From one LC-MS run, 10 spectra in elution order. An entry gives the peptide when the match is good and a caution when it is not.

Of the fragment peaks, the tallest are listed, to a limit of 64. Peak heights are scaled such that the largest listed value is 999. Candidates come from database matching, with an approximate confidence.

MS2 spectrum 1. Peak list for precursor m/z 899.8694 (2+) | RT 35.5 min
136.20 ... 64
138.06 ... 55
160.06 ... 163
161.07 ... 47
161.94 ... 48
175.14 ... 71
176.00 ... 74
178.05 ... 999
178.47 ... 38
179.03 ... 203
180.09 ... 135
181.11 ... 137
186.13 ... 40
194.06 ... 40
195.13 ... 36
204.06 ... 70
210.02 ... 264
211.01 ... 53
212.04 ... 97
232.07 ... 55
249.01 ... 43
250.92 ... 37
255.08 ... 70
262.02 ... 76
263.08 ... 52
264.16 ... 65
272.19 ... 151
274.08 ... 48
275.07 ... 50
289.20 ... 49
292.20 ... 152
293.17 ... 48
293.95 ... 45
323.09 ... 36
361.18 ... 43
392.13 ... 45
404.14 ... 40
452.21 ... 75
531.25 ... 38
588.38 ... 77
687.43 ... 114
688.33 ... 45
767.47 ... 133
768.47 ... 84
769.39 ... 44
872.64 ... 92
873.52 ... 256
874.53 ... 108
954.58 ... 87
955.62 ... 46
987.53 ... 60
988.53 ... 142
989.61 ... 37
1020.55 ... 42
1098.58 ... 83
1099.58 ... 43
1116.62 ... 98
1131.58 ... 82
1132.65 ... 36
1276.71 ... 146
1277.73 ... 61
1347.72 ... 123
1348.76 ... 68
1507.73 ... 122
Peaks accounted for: {"y_1": 175.14, "y_2": 272.19, "y_4": 531.25, "y_5": 588.38, "y_6": 687.43, "y_8": 873.52, "y_9": 988.53, "y_10": 1116.62, "y_11": 1276.71, "y_12": 1347.72, "y_13": 1507.73, "b_2": 292.20, "b_3": 452.21, "y_10-H2O": 1098.58, "b_2-H2O": 274.08, "b_2-NH3": 275.07, "a_2": 264.16, "y_6 iso1": 688.33, "y_8 iso1": 874.53, "y_9 iso1": 989.61, "y_11 iso1": 1277.73, "y_12 iso1": 1348.76}
Proposed sequence: YQC[Carbamidomethyl]AC[Carbamidomethyl]QDGQ[Deamidated]VGC[Carbamidomethyl]VPR 90%; else YQC[Carbamidomethyl]AC[Carbamidomethyl]Q[Deamidated]DGQVGC[Carbamidomethyl]VPR 5%
Measured neutral mass: 1797.724 Da; Order taken from the database: Y1-Q2, G8-Q9, C12-V13

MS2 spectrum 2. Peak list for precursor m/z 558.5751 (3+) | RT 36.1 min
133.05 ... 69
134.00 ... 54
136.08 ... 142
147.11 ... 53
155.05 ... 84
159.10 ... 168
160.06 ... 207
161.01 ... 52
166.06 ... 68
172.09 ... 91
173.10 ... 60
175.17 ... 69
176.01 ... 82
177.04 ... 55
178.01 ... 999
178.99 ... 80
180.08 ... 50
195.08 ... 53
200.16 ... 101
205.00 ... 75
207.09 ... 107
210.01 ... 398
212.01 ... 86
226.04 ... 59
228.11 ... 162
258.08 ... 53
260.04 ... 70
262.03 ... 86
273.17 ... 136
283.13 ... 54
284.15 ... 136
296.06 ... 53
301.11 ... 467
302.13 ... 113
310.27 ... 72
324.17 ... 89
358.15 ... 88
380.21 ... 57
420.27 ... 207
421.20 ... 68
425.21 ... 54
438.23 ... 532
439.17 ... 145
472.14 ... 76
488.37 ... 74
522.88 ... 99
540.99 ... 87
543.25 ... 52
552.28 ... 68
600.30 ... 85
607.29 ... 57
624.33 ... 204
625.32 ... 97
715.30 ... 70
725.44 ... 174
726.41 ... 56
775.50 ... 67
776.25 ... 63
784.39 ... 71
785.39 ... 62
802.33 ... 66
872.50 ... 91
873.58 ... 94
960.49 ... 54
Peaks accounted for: {"y_1": 147.11, "y_4": 438.23, "y_5": 624.33, "y_6": 725.44, "y_7": 872.50, "b_4": 472.14, "b_5": 543.25, "b_6": 600.30, "b_7": 715.30, "b_8": 802.33, "y_4-H2O": 420.27, "y_5-NH3": 607.29, "b_8-H2O": 784.39, "a_2": 273.17, "y_3-NH3 or b_2-NH3": 284.15, "b_2 or y_3": 301.11, "b_3 or b_7++": 358.15, "Y immonium": 136.08, "W immonium": 159.10, "y_4 iso1": 439.17, "y_5 iso1": 625.32, "y_6 iso1": 726.41}
Proposed sequence: YHGNAGDSFTWHN[Ammonia-loss]GK 65%
Measured neutral mass: 1672.703 Da

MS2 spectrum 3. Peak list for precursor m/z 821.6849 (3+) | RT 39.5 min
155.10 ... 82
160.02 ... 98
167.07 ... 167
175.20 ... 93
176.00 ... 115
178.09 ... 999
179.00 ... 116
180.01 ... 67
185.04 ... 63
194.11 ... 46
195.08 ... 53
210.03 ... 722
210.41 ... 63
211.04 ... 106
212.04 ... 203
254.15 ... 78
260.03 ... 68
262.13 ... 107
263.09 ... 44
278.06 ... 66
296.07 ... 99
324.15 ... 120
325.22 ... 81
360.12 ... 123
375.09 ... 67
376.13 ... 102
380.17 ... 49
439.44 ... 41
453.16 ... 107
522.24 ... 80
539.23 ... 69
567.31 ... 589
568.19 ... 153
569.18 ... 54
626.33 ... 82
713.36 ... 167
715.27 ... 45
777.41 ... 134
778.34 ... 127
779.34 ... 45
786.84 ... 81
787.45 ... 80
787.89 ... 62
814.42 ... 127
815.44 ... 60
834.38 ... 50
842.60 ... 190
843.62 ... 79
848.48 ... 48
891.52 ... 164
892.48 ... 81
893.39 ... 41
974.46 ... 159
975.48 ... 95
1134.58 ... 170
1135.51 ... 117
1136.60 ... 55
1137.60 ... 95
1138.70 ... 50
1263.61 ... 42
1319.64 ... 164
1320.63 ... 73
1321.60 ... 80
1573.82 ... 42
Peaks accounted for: {"y_1": 175.20, "y_3": 376.13, "y_5": 626.33, "y_6": 713.36, "y_7": 814.42, "y_8": 974.46, "y_9": 1134.58, "y_11": 1319.64, "y_14++": 786.84, "b_1": 195.08, "b_2": 324.15, "b_3": 453.16, "b_4": 567.31, "b_6": 777.41, "b_7": 891.52, "y_4-NH3": 522.24, "a_1": 167.07, "b_4 iso1": 568.19, "y_7 iso1": 815.44, "b_7 iso1": 892.48, "y_8 iso1": 975.48, "y_9 iso1": 1135.51, "y_11 iso1": 1320.63}
Proposed sequence: [Carbamidomethyl]-HEENPINPGVGQC[Carbamidomethyl]C[Carbamidomethyl]TSSYSNR 50%; else H[Carbamidomethyl]EENPINPGVGQC[Carbamidomethyl]C[Carbamidomethyl]TSSYSNR 40%
Measured neutral mass: 2462.033 Da

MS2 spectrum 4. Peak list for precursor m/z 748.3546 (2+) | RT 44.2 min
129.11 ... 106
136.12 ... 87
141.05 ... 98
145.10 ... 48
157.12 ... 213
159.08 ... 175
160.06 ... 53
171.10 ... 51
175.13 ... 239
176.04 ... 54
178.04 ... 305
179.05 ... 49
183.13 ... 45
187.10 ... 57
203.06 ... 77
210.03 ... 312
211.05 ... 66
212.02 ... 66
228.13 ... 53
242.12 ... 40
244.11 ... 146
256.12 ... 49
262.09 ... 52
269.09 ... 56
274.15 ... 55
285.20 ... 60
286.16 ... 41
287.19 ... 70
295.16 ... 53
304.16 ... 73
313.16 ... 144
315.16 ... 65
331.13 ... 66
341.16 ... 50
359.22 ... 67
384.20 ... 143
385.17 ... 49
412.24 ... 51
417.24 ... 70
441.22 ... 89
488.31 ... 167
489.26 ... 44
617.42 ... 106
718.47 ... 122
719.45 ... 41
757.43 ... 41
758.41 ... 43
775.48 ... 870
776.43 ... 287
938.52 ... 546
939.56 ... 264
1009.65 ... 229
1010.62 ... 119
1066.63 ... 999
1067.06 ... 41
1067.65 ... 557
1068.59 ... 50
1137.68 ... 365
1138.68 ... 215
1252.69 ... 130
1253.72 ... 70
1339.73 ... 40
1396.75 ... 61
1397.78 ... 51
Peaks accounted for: {"y_1": 175.13, "y_2": 304.16, "y_3": 417.24, "y_4": 488.31, "y_5": 617.42, "y_6": 718.47, "y_7": 775.48, "y_8": 938.52, "y_9": 1009.65, "y_10": 1066.63, "y_11": 1137.68, "y_12": 1252.69, "y_13": 1339.73, "y_14": 1396.75, "b_2": 157.12, "b_3": 244.11, "b_4": 359.22, "y_2-NH3": 287.19, "y_7-H2O": 757.43, "y_7-NH3": 758.41, "b_4-H2O": 341.16, "b_5-H2O": 412.24, "a_2": 129.11, "Y immonium": 136.12, "y_4 iso1": 489.26, "y_6 iso1": 719.45, "y_7 iso1": 776.43, "y_8 iso1": 939.56, "y_9 iso1": 1010.62, "y_11 iso1": 1138.68, "y_12 iso1": 1253.72, "y_14 iso1": 1397.78}
Proposed sequence: VGSN[Deamidated]AGAYGTEALER 98%
Measured neutral mass: 1494.695 Da; Order taken from the database: none

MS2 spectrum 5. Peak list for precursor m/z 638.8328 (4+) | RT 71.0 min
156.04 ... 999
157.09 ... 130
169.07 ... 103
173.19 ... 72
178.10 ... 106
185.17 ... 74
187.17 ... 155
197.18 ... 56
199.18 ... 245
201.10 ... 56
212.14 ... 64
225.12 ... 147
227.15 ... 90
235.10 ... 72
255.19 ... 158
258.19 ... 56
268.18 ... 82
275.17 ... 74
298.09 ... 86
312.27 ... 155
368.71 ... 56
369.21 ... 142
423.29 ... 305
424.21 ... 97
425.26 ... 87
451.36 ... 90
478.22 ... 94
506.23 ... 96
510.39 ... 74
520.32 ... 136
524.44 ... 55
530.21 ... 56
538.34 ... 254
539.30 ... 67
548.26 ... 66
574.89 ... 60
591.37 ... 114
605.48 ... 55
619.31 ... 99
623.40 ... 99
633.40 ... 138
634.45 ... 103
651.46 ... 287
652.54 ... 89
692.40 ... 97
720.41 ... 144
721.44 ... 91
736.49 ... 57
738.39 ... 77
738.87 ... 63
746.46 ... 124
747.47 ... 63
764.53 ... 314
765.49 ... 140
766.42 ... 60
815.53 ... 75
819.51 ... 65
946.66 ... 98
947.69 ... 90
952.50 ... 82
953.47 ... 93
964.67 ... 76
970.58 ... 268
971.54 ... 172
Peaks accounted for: {"y_1": 156.04, "y_2": 255.19, "y_4": 423.29, "y_4++": 212.14, "y_9": 970.58, "y_13++": 738.39, "b_2": 227.15, "b_4": 451.36, "b_5": 538.34, "b_6": 651.46, "b_7": 764.53, "b_9": 964.67, "b_11++": 574.89, "y_9-H2O": 952.50, "b_5-H2O": 520.32, "b_6-H2O": 633.40, "b_7-H2O": 746.46, "b_9-H2O": 946.66, "a_2": 199.18, "a_5": 510.39, "a_7": 736.49, "y_4 iso1": 424.21, "b_5 iso1": 539.30, "b_6 iso1": 652.54, "b_7-H2O iso1": 747.47, "b_7 iso1": 765.49, "y_9 iso1": 971.54}
Proposed sequence: LLSHSLLVTLAC[Carbamidomethyl]HHPSDFTPAVH 99%
Measured neutral mass: 2551.302 Da; Order taken from the database: S3-H4, V8-T9, C12-H14, P15-T19, P20-A21

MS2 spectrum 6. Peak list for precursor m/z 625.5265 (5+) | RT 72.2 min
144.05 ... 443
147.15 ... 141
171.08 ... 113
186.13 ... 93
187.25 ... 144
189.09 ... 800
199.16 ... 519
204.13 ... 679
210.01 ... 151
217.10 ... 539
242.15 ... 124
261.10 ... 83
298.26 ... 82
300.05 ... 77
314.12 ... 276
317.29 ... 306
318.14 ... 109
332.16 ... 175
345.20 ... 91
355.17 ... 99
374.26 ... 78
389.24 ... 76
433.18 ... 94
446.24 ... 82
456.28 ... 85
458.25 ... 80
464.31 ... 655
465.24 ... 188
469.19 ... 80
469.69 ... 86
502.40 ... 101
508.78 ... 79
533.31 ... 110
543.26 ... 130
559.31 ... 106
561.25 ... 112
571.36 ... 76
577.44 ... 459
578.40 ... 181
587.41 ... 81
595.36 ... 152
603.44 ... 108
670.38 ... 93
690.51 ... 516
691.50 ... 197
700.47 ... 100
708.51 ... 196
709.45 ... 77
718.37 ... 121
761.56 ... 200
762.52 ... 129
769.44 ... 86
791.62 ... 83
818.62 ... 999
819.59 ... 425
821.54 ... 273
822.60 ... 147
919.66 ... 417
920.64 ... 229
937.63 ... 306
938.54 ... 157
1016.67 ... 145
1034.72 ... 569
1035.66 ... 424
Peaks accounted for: {"y_1": 147.15, "y_5": 533.31, "y_6": 670.38, "y_7": 769.44, "y_9": 937.63, "b_1": 171.08, "b_5": 595.36, "b_5++": 298.26, "b_6": 708.51, "b_7": 821.54, "b_11++": 603.44, "b_5-H2O": 577.44, "b_6-H2O": 690.51, "b_18-H2O++": 1034.72, "b_5-H2O iso1": 578.40, "b_6-H2O iso1": 691.50, "b_6 iso1": 709.45, "b_7 iso1": 822.60, "y_9 iso1": 938.54}
Proposed sequence: [Carbamidomethyl]-LLSHSLLVTLAC[Carbamidomethyl]HHPSDFTPAVHASLDK 40%; else LLSH[Carbamidomethyl]SLLVTLAC[Carbamidomethyl]HHPSDFTPAVHASLDK 30%
Measured neutral mass: 3122.596 Da

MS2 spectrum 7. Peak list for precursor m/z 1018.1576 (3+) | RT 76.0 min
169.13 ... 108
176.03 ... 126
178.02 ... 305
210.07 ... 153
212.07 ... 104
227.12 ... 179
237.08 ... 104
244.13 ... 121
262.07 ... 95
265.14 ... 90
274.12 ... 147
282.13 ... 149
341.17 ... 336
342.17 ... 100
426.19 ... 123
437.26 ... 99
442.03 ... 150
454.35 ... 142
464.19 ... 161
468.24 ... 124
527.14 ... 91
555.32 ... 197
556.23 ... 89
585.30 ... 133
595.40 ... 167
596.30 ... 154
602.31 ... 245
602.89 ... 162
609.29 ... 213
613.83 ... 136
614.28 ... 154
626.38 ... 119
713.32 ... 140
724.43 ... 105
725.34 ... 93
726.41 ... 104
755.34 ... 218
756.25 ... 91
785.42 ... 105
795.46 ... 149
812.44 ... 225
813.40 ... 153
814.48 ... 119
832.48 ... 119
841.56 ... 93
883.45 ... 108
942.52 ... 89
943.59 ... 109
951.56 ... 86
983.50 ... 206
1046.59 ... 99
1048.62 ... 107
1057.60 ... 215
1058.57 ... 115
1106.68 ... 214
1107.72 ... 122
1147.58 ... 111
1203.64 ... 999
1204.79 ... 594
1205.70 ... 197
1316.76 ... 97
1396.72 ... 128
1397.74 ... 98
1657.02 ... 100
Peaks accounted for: {"y_2": 262.07, "y_5": 609.29, "y_6": 724.43, "y_7": 795.46, "y_10": 1106.68, "y_11": 1203.64, "y_11++": 602.31, "y_12": 1316.76, "b_2": 282.13, "b_4": 555.32, "b_5": 626.38, "b_6": 755.34, "b_8": 983.50, "b_10++": 613.83, "b_12": 1396.72, "y_2-H2O": 244.13, "b_4 iso1": 556.23, "b_6 iso1": 756.25, "y_10 iso1": 1107.72, "y_11 iso1": 1204.79, "b_12 iso1": 1397.74}
Proposed sequence: [Carbamidomethyl]-SHC[Carbamidomethyl]IAEIDKDAVPENLPPLTADFAEDK 40%; else SH[Carbamidomethyl]C[Carbamidomethyl]IAEIDKDAVPENLPPLTADFAEDK 35%
Measured neutral mass: 3051.451 Da

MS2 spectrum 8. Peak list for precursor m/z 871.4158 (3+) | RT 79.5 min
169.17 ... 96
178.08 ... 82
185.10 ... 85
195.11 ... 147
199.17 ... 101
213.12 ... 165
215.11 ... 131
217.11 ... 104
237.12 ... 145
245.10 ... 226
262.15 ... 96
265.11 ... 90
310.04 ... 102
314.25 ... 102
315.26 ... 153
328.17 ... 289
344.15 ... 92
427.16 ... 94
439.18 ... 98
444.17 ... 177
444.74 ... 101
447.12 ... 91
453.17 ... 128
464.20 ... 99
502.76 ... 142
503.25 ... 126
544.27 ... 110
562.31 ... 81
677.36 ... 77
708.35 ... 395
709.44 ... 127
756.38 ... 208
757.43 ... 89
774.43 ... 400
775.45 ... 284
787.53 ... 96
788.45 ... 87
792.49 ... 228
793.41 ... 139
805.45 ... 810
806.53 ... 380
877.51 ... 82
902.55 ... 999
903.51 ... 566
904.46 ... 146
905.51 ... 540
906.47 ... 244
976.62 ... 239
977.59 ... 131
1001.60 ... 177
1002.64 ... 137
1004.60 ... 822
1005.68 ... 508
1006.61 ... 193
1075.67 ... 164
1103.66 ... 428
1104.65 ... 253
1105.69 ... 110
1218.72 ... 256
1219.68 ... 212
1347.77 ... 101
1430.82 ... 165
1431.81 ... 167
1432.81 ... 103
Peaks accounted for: {"y_2": 262.15, "y_4": 464.20, "y_6": 708.35, "y_7": 805.45, "y_8": 902.55, "y_9": 1001.60, "b_6": 792.49, "b_7": 905.51, "b_8": 1004.60, "b_8++": 502.76, "b_9": 1103.66, "b_10": 1218.72, "b_11": 1347.77, "y_7-H2O": 787.53, "b_6-H2O": 774.43, "a_5": 677.36, "a_7": 877.51, "a_8": 976.62, "y_6 iso1": 709.44, "b_6 iso1": 793.41, "y_8 iso1": 903.51, "b_7 iso1": 906.47, "y_9 iso1": 1002.64, "b_8 iso1": 1005.68, "b_9 iso1": 1104.65, "b_10 iso1": 1219.68}
Proposed sequence: [Carbamidomethyl]-RPC[Carbamidomethyl]FSSLVVDETYVPPPFSDDK 55%
Measured neutral mass: 2611.226 Da

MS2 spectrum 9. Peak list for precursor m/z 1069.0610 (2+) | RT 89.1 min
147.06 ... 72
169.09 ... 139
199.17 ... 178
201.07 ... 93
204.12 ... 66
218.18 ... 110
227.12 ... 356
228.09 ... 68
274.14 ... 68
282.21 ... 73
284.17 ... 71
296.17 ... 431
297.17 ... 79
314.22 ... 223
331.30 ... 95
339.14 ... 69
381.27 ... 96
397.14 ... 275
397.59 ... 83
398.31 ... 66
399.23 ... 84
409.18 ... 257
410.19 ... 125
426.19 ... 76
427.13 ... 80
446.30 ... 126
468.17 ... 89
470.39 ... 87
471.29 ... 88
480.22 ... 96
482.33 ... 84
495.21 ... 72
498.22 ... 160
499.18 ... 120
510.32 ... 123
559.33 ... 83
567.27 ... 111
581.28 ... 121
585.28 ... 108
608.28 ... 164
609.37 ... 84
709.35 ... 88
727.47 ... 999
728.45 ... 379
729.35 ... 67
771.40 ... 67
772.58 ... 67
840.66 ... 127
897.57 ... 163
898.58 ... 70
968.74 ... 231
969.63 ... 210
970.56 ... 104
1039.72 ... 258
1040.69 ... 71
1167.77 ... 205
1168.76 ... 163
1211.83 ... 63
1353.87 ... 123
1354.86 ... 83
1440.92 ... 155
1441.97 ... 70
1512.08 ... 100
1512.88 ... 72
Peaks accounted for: {"y_1": 147.06, "y_2": 218.18, "y_3": 331.30, "y_4": 446.30, "y_5": 559.33, "y_7": 727.47, "y_8": 840.66, "y_9": 897.57, "y_10": 968.74, "y_11": 1039.72, "y_13": 1167.77, "y_15": 1353.87, "y_16": 1440.92, "y_17": 1512.08, "b_4": 426.19, "y_3-NH3": 314.22, "b_5-H2O": 495.21, "b_6-H2O": 608.28, "b_6-H2O iso1": 609.37, "y_7 iso1": 728.45, "y_9 iso1": 898.58, "y_11 iso1": 1040.69, "y_13 iso1": 1168.76, "y_15 iso1": 1354.86, "y_16 iso1": 1441.97}
Proposed sequence: [Carbamyl]-GVPESLASGEGAAAGLPALDLAK 65%
Measured neutral mass: 2136.107 Da

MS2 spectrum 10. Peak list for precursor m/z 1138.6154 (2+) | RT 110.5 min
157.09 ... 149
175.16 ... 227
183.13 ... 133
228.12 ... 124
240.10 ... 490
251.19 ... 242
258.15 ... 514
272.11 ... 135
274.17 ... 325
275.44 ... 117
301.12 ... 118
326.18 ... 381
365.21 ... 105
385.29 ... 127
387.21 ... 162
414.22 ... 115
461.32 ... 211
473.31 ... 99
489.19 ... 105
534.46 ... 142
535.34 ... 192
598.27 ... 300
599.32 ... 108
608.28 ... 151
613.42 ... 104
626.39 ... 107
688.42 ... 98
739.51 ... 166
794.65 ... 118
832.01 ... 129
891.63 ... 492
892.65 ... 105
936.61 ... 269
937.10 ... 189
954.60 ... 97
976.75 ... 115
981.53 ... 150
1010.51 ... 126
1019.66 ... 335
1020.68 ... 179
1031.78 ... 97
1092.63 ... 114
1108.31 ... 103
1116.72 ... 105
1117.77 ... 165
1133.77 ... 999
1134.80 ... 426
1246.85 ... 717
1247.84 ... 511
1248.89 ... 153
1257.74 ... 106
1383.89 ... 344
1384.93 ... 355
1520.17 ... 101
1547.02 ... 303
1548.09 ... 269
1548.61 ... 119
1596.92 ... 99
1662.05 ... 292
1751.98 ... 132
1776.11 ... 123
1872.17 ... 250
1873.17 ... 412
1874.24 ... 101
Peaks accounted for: {"y_1": 175.16, "y_4": 534.46, "y_6": 794.65, "y_7": 891.63, "y_8": 1019.66, "y_9": 1133.77, "y_10": 1246.85, "y_11": 1383.89, "y_12": 1547.02, "y_13": 1662.05, "y_15": 1872.17, "b_1": 157.09, "b_2": 258.15, "b_10": 1257.74, "y_9-NH3": 1116.72, "b_2-H2O": 240.10, "b_3-H2O": 387.21, "y_15++ or b_15-H2O++": 936.61, "y_7 iso1": 892.65, "y_8 iso1": 1020.68, "y_9 iso1": 1134.80, "y_10 iso1": 1247.84, "y_11 iso1": 1384.93, "y_12 iso1": 1548.09}
Proposed sequence: [Carbamyl]-LTFPLDYHLNQPFIFVLR 80%
Measured neutral mass: 2275.216 Da

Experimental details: The proteins underwent trypsin digestion. Tandem mass spectra were obtained by HCD. The fragment scans are low resolution (about ±0.5 m/z).